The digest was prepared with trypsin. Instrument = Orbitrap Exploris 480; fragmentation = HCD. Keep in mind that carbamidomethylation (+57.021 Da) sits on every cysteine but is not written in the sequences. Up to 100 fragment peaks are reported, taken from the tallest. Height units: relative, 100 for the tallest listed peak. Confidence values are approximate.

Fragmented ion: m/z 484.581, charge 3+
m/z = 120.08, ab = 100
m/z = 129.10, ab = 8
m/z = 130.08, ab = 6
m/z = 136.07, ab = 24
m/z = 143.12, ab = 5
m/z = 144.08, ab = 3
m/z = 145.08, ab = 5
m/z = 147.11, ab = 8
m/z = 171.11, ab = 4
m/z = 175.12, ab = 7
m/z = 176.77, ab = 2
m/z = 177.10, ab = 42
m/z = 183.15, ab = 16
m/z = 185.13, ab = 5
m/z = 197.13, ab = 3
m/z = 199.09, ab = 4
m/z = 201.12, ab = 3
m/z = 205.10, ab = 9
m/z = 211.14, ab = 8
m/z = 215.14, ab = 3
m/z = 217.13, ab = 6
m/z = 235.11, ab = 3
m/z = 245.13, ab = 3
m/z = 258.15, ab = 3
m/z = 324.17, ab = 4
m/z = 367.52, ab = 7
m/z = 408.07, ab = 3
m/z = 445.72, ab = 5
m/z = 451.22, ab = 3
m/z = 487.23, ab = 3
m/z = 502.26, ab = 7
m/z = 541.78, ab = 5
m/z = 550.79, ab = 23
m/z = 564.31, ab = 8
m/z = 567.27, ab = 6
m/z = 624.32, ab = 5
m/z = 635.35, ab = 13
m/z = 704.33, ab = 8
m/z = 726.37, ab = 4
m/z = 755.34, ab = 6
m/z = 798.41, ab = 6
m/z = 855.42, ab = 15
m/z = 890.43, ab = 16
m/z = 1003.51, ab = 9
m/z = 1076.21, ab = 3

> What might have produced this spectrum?
GFFPLSVHYQEK
ID confidence: secure, 99%

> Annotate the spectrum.
120.08 -> imm F, 129.10 -> y1-H2O, 130.08 -> y1-NH3, 136.07 -> imm Y, 147.11 -> y1, 177.10 -> a2, 183.15 -> PL-CO internal, 201.12 -> LS internal, 205.10 -> b2, 211.14 -> PL internal, 217.13 -> FP-CO internal, 245.13 -> FP internal, 258.15 -> y2-H2O, 324.17 -> a3, 367.52 -> y9^3+, 445.72 -> y7^2+, 502.26 -> y8^2+, 541.78 -> y9-H2O^2+, 550.79 -> y9^2+, 567.27 -> y4, 624.32 -> y10^2+, 704.33 -> y5, 890.43 -> y7, 1003.51 -> y8